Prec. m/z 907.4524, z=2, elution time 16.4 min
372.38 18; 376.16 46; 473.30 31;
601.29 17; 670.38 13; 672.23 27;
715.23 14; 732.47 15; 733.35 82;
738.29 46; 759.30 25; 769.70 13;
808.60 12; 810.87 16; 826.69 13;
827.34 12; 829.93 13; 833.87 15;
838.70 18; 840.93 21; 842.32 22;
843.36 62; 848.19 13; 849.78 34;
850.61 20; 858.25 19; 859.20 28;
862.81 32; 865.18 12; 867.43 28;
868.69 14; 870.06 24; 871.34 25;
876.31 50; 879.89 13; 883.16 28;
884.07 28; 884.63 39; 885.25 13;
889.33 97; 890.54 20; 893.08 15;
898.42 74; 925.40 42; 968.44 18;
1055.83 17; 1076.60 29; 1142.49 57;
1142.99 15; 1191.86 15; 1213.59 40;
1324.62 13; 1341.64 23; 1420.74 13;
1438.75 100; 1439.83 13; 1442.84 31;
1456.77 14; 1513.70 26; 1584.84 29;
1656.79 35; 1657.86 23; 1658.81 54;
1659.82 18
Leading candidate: [+229.1629]-AATQASSTESC[+57.0215]DK[+229.1629] (99%)
PTMs: a TMT 6/10/11-plex tag on the N-terminus, carbamidomethylation on C11 and a TMT 6/10/11-plex tag on K13 | Mass error: -1.5 ppm | Explained intensity: 37% | Bond coverage: 10 of 12 | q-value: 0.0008 | Protein's organism: Mus musculus
Peak annotations:
m/z 1438.75: b12
m/z 898.42: precursor-H2O^2
m/z 1142.49: y8
m/z 738.29: y4
m/z 376.16: y1
m/z 1213.59: y9
m/z 1442.84: y11
m/z 473.30: b3
m/z 1076.60: b9
m/z 867.43: y5
m/z 672.23: b5
m/z 1513.70: y12
m/z 759.30: b6
m/z 1341.64: y10
m/z 968.44: y6
m/z 372.38: b2
m/z 601.29: b4
m/z 1324.62: y10-NH3
m/z 1420.74: b12-H2O
m/z 1439.83: b12 isotope

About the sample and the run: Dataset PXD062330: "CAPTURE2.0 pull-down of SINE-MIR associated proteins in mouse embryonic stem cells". The material is from Mus musculus. The study asks which proteins associate with MIR (a SINE transposable element family) in mouse embryonic stem cells. Cell lines expressing biotinylated dCas9 with MIR-targeting sgRNAs were used for CAPTURE2.0 biotin pull-down, and the captured proteins were quantified by TMT-labelled mass spectrometry, with the conditions multiplexed in one run. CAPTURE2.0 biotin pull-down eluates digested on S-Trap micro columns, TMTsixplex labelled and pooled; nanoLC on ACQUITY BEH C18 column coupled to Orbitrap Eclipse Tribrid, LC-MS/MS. Sample details: strain: embryonic stem cells; material: cells; extract: CAPTURE2.0 biotin pull-down (biotinylated dCas9 with MIR-targeting sgRNAs). Protease: trypsin. Spectra were recorded on Orbitrap Eclipse using CID fragmentation. Expect fragment mass errors of up to 0.5 m/z.